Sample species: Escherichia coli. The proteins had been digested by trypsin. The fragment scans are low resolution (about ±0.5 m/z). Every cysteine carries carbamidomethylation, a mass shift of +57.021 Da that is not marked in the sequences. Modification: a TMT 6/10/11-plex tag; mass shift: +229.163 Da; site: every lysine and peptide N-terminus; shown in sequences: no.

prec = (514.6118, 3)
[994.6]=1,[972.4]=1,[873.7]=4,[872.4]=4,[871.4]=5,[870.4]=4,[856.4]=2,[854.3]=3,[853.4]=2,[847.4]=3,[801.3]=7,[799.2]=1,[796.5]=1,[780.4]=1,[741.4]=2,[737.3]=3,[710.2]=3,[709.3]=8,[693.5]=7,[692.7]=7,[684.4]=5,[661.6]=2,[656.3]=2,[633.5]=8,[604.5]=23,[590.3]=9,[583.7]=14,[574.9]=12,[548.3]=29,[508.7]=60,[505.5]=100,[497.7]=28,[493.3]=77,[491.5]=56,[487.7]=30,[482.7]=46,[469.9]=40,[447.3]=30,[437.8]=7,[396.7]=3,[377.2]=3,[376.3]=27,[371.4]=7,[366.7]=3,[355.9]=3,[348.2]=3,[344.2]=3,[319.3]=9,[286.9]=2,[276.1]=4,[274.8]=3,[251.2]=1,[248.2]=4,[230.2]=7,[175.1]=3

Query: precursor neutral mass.
1540.814 Da, found by subtracting 1.00728 from the m/z and multiplying the difference by 3.

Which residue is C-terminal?
Lysine (K).

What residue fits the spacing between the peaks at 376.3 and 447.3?
That is a gap of 71.0, so it matches alanine (A) (residue mass 71.0).

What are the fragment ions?
y1 (376.3), y2 (447.3), y3++ (274.8), y4++ (348.2), b5++ (366.7), b6 (847.4), b7 (994.6), b7++ (497.7), b9++ (583.7), b9-H2O++ (574.9), y3 or b8++ (548.3), p-H2O+++ (508.7), y1 isotope (377.2)

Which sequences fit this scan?
* TSQDADFTAK, 99%

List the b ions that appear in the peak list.
b5, b6, b7 and b9.

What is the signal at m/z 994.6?
The ion b7 gives the peak at m/z 994.6; it corresponds to the first 7 residues (TSQDADF), charge 1+.